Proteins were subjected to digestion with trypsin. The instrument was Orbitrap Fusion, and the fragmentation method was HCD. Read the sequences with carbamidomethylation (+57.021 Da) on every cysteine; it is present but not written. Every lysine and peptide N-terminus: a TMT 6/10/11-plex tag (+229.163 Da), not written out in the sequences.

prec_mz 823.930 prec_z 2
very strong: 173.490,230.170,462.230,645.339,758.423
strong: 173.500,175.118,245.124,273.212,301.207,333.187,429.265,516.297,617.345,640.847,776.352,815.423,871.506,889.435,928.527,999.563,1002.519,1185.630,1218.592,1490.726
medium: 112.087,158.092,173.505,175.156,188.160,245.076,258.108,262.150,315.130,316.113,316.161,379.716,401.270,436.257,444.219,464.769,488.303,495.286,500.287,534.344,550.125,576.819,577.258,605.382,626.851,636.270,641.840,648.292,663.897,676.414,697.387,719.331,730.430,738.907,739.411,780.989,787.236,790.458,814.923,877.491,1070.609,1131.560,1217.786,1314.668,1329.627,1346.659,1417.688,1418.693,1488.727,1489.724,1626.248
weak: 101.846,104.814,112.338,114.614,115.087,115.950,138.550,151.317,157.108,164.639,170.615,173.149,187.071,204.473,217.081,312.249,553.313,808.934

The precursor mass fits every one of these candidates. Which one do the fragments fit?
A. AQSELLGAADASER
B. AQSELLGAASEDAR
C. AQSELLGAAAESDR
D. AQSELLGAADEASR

Which one? D, AQSELLGAADEASR. In terms of matched b and y ions, the counts are 21 for A, 19 for B, 19 for C and 24 for D.

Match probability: 0.99
Fragment matches:
immonium R-NH3	112.09
y1-H2O	157.11
y1-NH3	158.09
y1	175.12
internal AD	187.07
internal SE	217.08
whole tag	230.17
internal DE	245.08
y2-NH3	245.12
internal AAD	258.11
y2	262.15
a1	273.21
b1	301.21
internal GAAD	315.13
internal ADE	316.11
y3-NH3	316.16
y3	333.19
a2	401.27
b2	429.27
y4-H2O	444.22
y4	462.23
a3	488.30
b3	516.30
y5	577.26
a4	617.35
b4	645.34
y6	648.29
y7	719.33
a5	730.43
b5	758.42
y8	776.35
prec-H2O++	814.92
prec-NH3++	815.42
b6	871.51
y9	889.44
b7	928.53
b8	999.56
y10	1002.52
b9	1070.61
y11	1131.56
b10	1185.63
y12	1218.59
b11	1314.67
y13-NH3	1329.63
y13	1346.66
Another precursor seems to contribute: KDTGEYQITVSNAAGTK [z=3] - y3 534.34, y4 605.38, y5 676.41, y6 790.46, y7 877.49